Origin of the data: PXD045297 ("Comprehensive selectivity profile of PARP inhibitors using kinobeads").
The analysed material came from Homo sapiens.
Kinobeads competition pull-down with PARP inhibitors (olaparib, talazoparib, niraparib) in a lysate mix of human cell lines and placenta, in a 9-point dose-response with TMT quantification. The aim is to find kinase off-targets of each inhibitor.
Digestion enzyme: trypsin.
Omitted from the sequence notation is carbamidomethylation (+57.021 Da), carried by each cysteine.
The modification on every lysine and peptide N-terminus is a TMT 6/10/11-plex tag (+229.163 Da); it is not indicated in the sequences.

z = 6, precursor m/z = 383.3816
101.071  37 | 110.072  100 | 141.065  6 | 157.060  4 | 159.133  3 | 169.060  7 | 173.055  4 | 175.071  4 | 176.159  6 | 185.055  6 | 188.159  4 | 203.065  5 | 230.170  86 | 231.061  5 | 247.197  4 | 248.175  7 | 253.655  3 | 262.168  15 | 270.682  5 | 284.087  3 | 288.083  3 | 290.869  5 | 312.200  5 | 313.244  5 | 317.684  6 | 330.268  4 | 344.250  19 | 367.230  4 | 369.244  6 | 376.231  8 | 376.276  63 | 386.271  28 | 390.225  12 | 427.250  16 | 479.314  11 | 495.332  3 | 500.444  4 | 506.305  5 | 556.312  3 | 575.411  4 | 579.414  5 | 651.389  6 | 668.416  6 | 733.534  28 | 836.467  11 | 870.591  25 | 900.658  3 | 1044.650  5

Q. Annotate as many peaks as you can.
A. 101.07 [imm Q], 110.07 [imm H], 157.06 [internal SS-H2O], 173.06 [internal GD], 175.07 [internal SS], 185.06 [internal DS-H2O], 203.07 [internal DS], 230.17 [tag ion], 231.06 [internal DD], 253.66 [b2-NH3++], 262.17 [b2++], 288.08 [internal GDD], 290.87 [y3+++], 317.68 [b3-NH3++], 376.28 [y1], 386.27 [b1], 390.23 [b4++], 479.31 [y4++], 495.33 [a2], 506.31 [b2-NH3], 651.39 [b3], 733.53 [y2], 836.47 [b5], 870.59 [y3], 1044.65 [y5]

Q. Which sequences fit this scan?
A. RHQQGQGDDSSHKK, 99%

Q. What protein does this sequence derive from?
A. Dual specificity tyrosine-phosphorylation-regulated kinase 1A (DYRK1A, Q13627), residues 118 to 131.